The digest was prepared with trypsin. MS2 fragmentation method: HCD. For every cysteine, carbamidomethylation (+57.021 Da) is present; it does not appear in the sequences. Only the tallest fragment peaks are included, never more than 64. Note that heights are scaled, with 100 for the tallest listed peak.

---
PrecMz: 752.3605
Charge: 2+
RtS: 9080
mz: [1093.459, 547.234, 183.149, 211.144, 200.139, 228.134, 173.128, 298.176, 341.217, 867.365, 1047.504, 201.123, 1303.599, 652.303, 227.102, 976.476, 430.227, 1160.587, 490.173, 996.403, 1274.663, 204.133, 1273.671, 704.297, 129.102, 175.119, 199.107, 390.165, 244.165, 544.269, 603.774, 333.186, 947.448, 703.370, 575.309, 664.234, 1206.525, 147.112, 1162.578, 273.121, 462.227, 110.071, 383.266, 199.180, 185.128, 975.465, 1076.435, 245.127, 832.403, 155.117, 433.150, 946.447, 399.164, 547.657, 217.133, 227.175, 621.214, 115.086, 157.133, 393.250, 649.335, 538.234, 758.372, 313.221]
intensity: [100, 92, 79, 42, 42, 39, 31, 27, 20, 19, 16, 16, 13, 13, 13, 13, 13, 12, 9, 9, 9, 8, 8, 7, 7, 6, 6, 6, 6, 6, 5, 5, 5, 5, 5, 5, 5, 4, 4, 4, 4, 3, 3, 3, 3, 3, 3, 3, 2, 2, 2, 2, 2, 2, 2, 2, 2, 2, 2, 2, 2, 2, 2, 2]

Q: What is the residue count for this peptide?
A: Its length is 13 residues.

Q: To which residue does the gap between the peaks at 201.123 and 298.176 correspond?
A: Taking the difference yields 97.053, in agreement with proline (P), residue mass 97.053.

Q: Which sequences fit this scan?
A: SLPLPEYCNPEGK, 0.99

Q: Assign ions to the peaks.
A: 129.102 (y1-H2O), 147.112 (y1), 173.128 (a2), 183.149 (internal-LP-CO), 199.107 (internal-PE-CO), 201.123 (b2), 204.133 (y2), 211.144 (internal-LP), 227.102 (internal-PE), 298.176 (b3), 390.165 (internal-PEY), 393.250 (b4-H2O), 430.227 (y4), 538.234 (y9-H2O++), 544.269 (y5), 547.234 (y9++), 603.774 (y10++), 652.303 (y11++), 664.234 (internal-PEYCN), 704.297 (y6), 867.365 (y7), 996.403 (y8), 1076.435 (y9-NH3), 1093.459 (y9), 1206.525 (y10), 1303.599 (y11)